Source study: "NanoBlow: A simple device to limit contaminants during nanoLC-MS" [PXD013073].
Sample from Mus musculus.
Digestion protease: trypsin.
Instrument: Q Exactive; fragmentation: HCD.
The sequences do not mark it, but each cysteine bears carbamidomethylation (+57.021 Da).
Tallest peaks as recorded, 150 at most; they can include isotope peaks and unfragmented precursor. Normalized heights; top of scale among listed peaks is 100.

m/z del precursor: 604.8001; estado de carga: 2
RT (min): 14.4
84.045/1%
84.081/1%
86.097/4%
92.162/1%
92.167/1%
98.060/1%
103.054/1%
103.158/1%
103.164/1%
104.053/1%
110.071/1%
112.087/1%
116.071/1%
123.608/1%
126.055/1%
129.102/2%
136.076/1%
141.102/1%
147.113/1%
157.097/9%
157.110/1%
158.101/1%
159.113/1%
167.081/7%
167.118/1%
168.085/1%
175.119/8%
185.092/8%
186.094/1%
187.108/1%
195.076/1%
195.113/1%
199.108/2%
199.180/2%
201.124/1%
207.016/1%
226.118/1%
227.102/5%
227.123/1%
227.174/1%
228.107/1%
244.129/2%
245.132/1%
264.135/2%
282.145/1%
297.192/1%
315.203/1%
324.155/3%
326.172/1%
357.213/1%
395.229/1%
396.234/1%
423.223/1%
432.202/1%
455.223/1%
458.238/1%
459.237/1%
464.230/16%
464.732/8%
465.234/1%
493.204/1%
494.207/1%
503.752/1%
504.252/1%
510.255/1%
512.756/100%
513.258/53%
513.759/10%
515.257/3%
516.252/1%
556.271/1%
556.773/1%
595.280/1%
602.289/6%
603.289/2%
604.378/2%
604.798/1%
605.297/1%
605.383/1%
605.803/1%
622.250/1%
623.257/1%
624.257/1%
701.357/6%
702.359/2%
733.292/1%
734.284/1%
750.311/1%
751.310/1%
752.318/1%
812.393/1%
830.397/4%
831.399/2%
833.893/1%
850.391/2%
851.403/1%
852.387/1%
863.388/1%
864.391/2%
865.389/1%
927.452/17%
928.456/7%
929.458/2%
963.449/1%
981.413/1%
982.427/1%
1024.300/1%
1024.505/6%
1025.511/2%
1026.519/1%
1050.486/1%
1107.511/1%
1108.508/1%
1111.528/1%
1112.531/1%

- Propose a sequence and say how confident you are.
  PSPPEVSGPADR (confidence 0.99)

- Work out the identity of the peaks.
  immonium E-H2O (84.045) | immonium R-NH3 (112.087) | a2 (157.097) | y1-H2O (157.110) | a2 isotope (158.101) | int. VS-CO (159.113) | b2-H2O (167.081) | int. PP-CO (167.118) | b2-H2O isotope (168.085) | y1 (175.119) | b2 (185.092) | b2 isotope (186.094) | int. VS (187.108) | int. PP (195.113) | int. PE-CO (199.108) | int. GPA (226.118) | int. PE (227.102) | int. GPA isotope (227.123) | int. PE isotope (228.107) | int. VSG (244.129) | b3-H2O (264.135) | b3 (282.145) | int. PPE (324.155) | int. PEV (326.172) | int. PPEV (423.223) | y9-H2O²⁺ (455.223) | y4 (458.238) | y4 isotope (459.237) | y9²⁺ (464.230) | y9²⁺ isotope (464.732) | y9²⁺ 2nd isotope (465.234) | y10-H2O²⁺ (503.752) | y10-H2O²⁺ isotope (504.252) | int. PPEVS (510.255) | y10²⁺ (512.756) | y10²⁺ isotope (513.258) | y10²⁺ 2nd isotope (513.759) | y5 (515.257) | y11²⁺ (556.271) | y11²⁺ isotope (556.773) | y6 (602.289) | y6 isotope (603.289) | prec²⁺ (604.798) | prec²⁺ isotope (605.297) | prec²⁺ 2nd isotope (605.803) | y7 (701.357) | y7 isotope (702.359) | y8-H2O (812.393) | y8 (830.397) | y8 isotope (831.399) | y9 (927.452) | y9 isotope (928.456) | y9 2nd isotope (929.458) | y10 (1024.505) | y10 isotope (1025.511) | y10 2nd isotope (1026.519) | y11 (1111.528) | y11 isotope (1112.531)

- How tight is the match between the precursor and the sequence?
  The m/z calculates to 604.7989, so the error is +1.9 ppm.

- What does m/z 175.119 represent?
  m/z 175.119 is labelled y1, which refers to the last residue (R), charge 1+.

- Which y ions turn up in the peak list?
  y1, y4, y5, y6, y7, y8, y9, y10 and y11.